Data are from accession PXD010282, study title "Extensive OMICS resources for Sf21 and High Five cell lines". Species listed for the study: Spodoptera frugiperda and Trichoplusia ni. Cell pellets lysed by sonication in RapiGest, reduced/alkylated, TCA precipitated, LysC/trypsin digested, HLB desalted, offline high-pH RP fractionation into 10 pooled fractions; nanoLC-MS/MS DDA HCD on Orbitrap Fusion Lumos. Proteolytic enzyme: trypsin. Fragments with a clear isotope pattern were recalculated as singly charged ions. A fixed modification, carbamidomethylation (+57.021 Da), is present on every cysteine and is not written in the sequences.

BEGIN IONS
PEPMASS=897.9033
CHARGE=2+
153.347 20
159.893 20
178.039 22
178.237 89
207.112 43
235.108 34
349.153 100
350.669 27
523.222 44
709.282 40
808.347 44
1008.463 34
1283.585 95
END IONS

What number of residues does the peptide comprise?
Length: 15 residues.

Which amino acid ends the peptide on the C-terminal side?
K, that is, lysine.

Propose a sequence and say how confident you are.
AYNYFQSLVADCSEK, firm

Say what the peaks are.
207.112 [a2] | 235.108 [b2] | 349.153 [b3] | 523.222 [y4] | 709.282 [y6] | 808.347 [y7] | 1008.463 [y9] | 1283.585 [y11]